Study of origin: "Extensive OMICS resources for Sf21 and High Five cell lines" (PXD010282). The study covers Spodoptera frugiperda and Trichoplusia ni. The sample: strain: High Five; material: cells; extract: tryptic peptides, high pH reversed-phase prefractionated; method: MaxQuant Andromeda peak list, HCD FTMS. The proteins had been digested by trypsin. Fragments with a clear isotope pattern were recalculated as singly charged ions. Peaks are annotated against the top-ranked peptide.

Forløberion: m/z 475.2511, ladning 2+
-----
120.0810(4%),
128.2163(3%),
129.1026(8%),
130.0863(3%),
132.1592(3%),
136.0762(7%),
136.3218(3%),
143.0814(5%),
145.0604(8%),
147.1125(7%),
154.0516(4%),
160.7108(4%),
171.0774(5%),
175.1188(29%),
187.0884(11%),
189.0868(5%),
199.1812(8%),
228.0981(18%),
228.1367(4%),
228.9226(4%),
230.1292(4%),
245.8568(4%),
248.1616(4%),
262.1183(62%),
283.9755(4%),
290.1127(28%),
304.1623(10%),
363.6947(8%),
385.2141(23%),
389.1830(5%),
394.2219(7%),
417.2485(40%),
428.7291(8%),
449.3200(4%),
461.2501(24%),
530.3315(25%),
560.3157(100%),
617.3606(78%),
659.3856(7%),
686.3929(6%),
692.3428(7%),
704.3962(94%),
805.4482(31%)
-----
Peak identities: 175.1188 = y1; 304.1623 = y2; 417.2485 = y3; 530.3315 = y4; 617.3606 = y5; 704.3962 = y6; 805.4482 = y7; 145.0604 = b2; 686.3929 = y6-H2O; 394.2219 = y7-H2O++; 228.0981 = b3-H2O; 171.0774 = int(ST-H2O); 189.0868 = int(ST)
Proposed peptides:
1. GSTSSLLER (prob. 99%)
Modifications: none
Formula: C38H68N12O16
Error: +0.0 ppm
Explained intensity: 49%
Backbone bonds with an ion: 7 of 8
Residues the ladder does not order: G1-S2